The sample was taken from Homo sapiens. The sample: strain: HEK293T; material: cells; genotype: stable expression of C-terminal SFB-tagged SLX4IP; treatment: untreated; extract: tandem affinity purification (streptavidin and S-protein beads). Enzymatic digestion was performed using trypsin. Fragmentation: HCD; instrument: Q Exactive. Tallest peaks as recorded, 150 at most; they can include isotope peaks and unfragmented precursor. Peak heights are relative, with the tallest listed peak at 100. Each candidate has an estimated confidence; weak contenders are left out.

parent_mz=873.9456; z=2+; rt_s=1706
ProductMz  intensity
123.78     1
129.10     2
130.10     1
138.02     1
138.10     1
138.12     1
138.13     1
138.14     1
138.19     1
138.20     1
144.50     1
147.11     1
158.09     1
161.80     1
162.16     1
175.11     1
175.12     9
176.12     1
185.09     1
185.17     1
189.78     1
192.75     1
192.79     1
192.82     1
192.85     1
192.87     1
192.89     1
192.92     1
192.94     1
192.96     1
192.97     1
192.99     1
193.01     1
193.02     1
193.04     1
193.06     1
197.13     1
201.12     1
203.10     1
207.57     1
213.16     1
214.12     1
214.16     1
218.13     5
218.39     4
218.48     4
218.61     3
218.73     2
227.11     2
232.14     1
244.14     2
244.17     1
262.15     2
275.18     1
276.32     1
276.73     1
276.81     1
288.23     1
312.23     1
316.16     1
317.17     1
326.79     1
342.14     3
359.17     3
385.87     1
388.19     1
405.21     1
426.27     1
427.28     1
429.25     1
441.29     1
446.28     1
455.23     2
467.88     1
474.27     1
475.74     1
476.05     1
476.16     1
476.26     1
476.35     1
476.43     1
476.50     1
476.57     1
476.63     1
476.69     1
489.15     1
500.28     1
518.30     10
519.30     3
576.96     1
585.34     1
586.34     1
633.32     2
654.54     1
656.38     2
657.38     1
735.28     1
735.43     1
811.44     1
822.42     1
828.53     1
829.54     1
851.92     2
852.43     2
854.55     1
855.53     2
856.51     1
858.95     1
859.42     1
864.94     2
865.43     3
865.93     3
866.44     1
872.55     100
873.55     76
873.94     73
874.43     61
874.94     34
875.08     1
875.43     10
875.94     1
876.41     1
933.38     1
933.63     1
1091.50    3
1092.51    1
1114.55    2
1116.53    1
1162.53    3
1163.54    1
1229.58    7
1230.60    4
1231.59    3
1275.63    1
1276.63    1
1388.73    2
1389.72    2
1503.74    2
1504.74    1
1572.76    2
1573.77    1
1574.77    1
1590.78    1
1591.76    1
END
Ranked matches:
  SRDLLASQNEDLTER 99%
Mods: none; Molecular formula: C70H119N23O29; Error: +12.7 ppm; Intensity explained: 28%; Source protein: Protein SLX4IP (SLX4IP, Q5VYV7); Protein positions: 124-138; Taxon: Homo sapiens; Measured neutral mass: 1745.877 Da; Termini: one end was not made by the enzyme
Ion assignments: {"175.12": "y1", "405.21": "y3", "518.30": "y4", "633.32": "y5", "876.41": "y7", "1091.50": "y9", "1275.63": "y11", "1503.74": "y13", "244.14": "b2", "359.17": "b3", "585.34": "b5", "656.38": "b6", "1114.55": "b10", "1229.58": "b11", "1572.76": "b14", "158.09": "y1-NH3", "388.19": "y3-NH3", "227.11": "b2-NH3", "342.14": "b3-NH3", "455.23": "b4-NH3", "864.94": "parent-H2O++", "865.43": "parent-NH3++", "873.94": "parent++", "176.12": "y1 isotope", "519.30": "y4 isotope", "586.34": "b5 isotope", "657.38": "b6 isotope", "865.93": "parent-NH3++ isotope", "866.44": "parent-NH3++ 2nd isotope", "1092.51": "y9 isotope", "1276.63": "y11 isotope", "1504.74": "y13 isotope", "1573.77": "b14 isotope", "1574.77": "b14 2nd isotope"}